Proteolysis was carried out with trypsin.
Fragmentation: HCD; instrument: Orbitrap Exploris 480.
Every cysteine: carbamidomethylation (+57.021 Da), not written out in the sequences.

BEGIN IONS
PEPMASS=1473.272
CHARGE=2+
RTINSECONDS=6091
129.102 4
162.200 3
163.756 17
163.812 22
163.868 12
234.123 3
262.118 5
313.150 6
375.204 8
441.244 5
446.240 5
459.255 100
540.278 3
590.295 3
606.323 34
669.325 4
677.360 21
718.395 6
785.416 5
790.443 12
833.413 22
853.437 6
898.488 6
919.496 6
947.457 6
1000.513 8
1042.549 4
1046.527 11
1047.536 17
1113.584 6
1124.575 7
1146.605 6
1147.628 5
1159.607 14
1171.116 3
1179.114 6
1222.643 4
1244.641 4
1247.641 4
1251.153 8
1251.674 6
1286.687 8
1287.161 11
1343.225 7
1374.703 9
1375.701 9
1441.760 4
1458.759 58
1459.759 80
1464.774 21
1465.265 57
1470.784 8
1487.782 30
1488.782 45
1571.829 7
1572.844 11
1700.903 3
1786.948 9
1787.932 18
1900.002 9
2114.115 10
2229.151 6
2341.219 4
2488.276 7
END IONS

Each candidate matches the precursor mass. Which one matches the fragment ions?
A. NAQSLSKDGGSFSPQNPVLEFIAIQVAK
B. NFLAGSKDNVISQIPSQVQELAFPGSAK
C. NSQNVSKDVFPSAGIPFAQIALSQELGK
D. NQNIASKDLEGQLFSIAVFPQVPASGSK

NFLAGSKDNVISQIPSQVQELAFPGSAK, labeled B. Matched b and y ions per candidate: 1 for A, 22 for B, 1 for C and 1 for D.

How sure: firm, 99%
Assigned peaks: y5+ (459.255), y14+ M+1 (1459.759), y14+ (1458.759), prec-NH3++ M+1 (1465.265), b14+ M+1 (1488.782), y6+ (606.323), b14+ (1487.782), b8+ (833.413), prec-NH3++ (1464.774), y7+ (677.360), y10+ (1047.536), b11+ (1159.607), y8+ (790.443), y15+ M+1 (1572.844), b10+ (1046.527), b13+ M+1 (1375.701), y17+ (1786.948), b13+ (1374.703), y18+ (1900.002), b3+ (375.204), b14-NH3+ (1470.784), y15+ (1571.829), internal PSQ (313.150), b9+ (947.457), y11+ (1146.605), y9+ (919.496), b7+ (718.395), b2+ (262.118), b4+ (446.240), y5-H2O+ (441.244), y1-H2O+ (129.102), b6+ (590.295), a2+ (234.123), internal PSQVQ (540.278)